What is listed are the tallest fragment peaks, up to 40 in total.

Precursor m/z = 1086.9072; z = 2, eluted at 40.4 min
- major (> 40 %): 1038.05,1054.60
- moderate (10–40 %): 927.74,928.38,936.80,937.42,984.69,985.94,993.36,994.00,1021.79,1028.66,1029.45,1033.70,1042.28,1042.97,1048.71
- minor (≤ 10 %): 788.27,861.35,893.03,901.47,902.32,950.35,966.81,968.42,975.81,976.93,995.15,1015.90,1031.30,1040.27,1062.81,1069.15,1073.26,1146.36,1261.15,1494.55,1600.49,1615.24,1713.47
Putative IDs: {"REEEEDNEDDGS[+79.9663]DLGEALA": "very high"}
Modifications: phosphorylation on S12; Monoisotopic mass: 2171.8016 Da; Precursor error: -0.8 ppm; Intensity explained: 46%; Backbone bonds with an ion: 9 of 18; Stretches of unproven order: R1-D6, N7-E8, G11-D13, G15-E16
Peak assignments: 788.27 b6 | 901.47 b16-H3PO4^2 | 936.80 b17-H3PO4^2 | 950.35 b16^2 | 985.94 b17^2 | 993.36 b18-H3PO4^2 | 1031.30 b8 | 1038.05 precursor-H3PO4^2 | 1042.28 b18^2 | 1146.36 b9 | 1261.15 b10 | 1600.49 b13 | 1713.47 b14

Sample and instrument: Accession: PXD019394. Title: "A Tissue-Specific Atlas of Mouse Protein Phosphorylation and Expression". Organism: Mus musculus. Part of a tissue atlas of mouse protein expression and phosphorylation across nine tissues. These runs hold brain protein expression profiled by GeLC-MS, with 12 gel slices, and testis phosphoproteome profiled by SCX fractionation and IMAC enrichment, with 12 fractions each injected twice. Conditions of this sample: run type: fraction series; material: testis; extract: phosphopeptides, SCX-IMAC enrichment; fraction: 9. The digest was prepared with trypsin. Spectra were recorded on LTQ Orbitrap using CID fragmentation. Fragment masses are of low resolution, good to about 0.5 m/z.